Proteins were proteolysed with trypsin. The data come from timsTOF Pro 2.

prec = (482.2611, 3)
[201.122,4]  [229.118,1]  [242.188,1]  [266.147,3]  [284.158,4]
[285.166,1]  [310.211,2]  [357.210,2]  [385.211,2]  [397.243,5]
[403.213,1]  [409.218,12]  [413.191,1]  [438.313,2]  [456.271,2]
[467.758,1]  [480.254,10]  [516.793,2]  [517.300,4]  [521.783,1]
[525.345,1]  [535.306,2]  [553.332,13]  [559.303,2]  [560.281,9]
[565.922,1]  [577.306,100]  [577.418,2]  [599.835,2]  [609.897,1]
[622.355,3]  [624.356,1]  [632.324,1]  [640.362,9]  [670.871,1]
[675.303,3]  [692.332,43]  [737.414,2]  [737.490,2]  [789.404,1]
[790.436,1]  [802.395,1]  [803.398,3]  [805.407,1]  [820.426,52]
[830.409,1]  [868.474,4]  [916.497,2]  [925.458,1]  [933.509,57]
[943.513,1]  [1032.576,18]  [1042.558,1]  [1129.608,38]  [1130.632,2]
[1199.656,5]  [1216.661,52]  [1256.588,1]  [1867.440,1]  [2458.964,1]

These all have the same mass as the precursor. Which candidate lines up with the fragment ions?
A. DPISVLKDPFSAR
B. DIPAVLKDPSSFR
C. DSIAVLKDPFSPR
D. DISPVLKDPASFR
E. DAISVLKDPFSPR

DISPVLKDPASFR, choice D.

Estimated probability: 99%
Assigned peaks: 409.218 = y3, 480.254 = y4, 577.306 = y5, 692.332 = y6, 820.426 = y7, 933.509 = y8, 1032.576 = y9, 516.793 = y9 2+, 1216.661 = y11, 229.118 = b2, 868.474 = b8, 560.281 = y5-NH3, 675.303 = y6-NH3, 803.398 = y7-NH3, 599.835 = y11-H2O 2+, 201.122 = a2, 266.147 = internal SPV-H2O, 284.158 = internal SPV, 310.211 = internal PVL, 357.210 = internal LKD, 397.243 = internal ISPV, 553.332 = internal PVLKD